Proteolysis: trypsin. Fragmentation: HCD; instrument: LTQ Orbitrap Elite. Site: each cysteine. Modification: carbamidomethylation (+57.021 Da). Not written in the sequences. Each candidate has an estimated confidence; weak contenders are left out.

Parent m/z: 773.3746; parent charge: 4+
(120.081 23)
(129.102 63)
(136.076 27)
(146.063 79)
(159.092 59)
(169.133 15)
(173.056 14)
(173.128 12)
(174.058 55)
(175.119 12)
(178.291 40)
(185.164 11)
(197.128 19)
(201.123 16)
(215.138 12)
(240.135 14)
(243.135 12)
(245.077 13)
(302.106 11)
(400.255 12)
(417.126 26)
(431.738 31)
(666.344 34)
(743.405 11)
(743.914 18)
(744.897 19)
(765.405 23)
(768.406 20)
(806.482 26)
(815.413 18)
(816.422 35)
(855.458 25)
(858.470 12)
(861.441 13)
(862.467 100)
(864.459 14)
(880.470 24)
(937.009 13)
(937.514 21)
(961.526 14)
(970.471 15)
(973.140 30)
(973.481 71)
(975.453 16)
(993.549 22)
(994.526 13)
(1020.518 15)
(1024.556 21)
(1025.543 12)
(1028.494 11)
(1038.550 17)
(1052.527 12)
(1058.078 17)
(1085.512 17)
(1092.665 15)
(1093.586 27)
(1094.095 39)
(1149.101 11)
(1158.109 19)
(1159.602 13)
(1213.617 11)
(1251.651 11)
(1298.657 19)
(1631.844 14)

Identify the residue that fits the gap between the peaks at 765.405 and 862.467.
The gap is 97.062, which matches proline (P), residue mass 97.053.

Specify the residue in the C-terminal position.
The residue is lysine (K).

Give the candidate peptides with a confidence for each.
[+42.0106]-MGDEDWEAEILKPHVSSYVPVFEKDK, 99%

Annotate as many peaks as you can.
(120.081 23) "imm(F)"
(129.102 63) "y1-18"
(136.076 27) "imm(Y)"
(146.063 79) "a1"
(159.092 59) "imm(W)"
(169.133 15) "VP-28 internal"
(173.056 14) "GD internal"
(173.128 12) "none"
(174.058 55) "b1"
(175.119 12) "none"
(178.291 40) "none"
(185.164 11) "none"
(197.128 19) "VP internal"
(201.123 16) "none"
(215.138 12) "EI-28 internal"
(240.135 14) "none"
(243.135 12) "EI internal"
(245.077 13) "DE internal"
(302.106 11) "none"
(400.255 12) "none"
(417.126 26) "GDED internal"
(431.738 31) "y7^2"
(666.344 34) "y5"
(743.405 11) "none"
(743.914 18) "none"
(744.897 19) "none"
(765.405 23) "y6"
(768.406 20) "none"
(806.482 26) "none"
(815.413 18) "none"
(816.422 35) "y14^2"
(855.458 25) "none"
(858.470 12) "none"
(861.441 13) "none"
(862.467 100) "y7"
(864.459 14) "none"
(880.470 24) "y15^2"
(937.009 13) "y16^2"
(937.514 21) "y16^2+i"
(961.526 14) "y8"
(970.471 15) "none"
(973.140 30) "y25^3"
(973.481 71) "y25^3+i"
(975.453 16) "none"
(993.549 22) "y17^2"
(994.526 13) "none"
(1020.518 15) "none"
(1024.556 21) "none"
(1025.543 12) "none"
(1028.494 11) "none"
(1038.550 17) "none"
(1052.527 12) "none"
(1058.078 17) "y18^2"
(1085.512 17) "none"
(1092.665 15) "none"
(1093.586 27) "y19^2"
(1094.095 39) "y19^2+i"
(1149.101 11) "y20-18^2"
(1158.109 19) "y20^2"
(1159.602 13) "none"
(1213.617 11) "none"
(1251.651 11) "none"
(1298.657 19) "y11"
(1631.844 14) "y14"

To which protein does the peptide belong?
ATP-dependent RNA helicase DDX4 (Ddx4, Q61496), residues 1 to 26.

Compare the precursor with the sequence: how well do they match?
We calculate m/z 773.3746, so the error is 0.0 ppm.